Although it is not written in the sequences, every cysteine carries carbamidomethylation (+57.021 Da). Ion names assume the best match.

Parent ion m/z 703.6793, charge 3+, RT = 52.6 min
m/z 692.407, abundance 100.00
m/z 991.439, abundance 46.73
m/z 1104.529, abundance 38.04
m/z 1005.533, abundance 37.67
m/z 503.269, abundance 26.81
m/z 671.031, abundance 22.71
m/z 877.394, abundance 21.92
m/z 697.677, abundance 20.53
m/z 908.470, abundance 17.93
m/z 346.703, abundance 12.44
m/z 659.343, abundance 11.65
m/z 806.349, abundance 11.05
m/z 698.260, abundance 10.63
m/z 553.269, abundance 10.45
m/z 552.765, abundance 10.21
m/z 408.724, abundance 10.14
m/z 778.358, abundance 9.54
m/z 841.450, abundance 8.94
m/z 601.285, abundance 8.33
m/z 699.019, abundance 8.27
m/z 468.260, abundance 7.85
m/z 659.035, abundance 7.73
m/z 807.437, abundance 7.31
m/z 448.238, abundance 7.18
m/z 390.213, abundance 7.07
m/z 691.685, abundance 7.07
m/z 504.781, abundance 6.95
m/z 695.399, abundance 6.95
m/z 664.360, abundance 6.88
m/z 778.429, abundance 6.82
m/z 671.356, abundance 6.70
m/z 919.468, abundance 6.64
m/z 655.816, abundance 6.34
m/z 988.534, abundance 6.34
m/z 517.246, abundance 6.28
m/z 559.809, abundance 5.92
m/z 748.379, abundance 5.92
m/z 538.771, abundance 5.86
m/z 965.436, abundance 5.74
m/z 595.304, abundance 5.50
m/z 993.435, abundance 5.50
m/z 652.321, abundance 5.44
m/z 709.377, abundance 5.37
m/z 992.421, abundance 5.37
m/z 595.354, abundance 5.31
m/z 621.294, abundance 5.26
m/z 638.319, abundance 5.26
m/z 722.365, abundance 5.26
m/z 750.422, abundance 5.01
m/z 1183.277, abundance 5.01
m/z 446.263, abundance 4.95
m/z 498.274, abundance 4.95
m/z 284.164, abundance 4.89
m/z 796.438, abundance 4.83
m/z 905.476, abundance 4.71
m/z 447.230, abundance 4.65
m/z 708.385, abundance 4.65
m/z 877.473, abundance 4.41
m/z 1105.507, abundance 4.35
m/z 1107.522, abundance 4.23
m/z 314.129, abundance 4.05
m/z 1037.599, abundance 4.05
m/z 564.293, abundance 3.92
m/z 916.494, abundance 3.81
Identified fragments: 595.354 y5, 692.407 y6 +P, 346.703 y6++, 807.437 y7 +D, 908.470 y8 +T, 1005.533 y9 +P, 503.269 y9++, 559.809 y10++ +L, 841.450 y15++, 806.349 b6, 877.394 b7 +A, 991.439 b8 +N, 1104.529 b9 +L, 552.765 b9++, 601.285 b10++ +P, 595.304 b5-H3PO4, 708.385 b6-H3PO4, 390.213 b7-H3PO4++, 447.230 b8-H3PO4++, 778.358 a6, 671.031 p-H3PO4+++, 697.677 p-H2O+++, 553.269 b9++ iso1
Possible identities: {"S(+79.97)IFHQLANLPTDPPTIHK": "very high"}
Molecular formula: C93H146N25O29P | Calculated mass: 2108.0456 Da | Mass error: -14.0 ppm | Share of listed intensity explained: 64% | Taxon: Homo sapiens | Neutral mass: 2108.016 Da | Order not fixed by the main ion series: S1-F3, H4-L6, P14-K18

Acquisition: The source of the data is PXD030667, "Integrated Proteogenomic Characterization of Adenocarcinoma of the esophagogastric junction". Sample source (organism): Homo sapiens. Protease for the digest: trypsin. Which instrument? autoflex.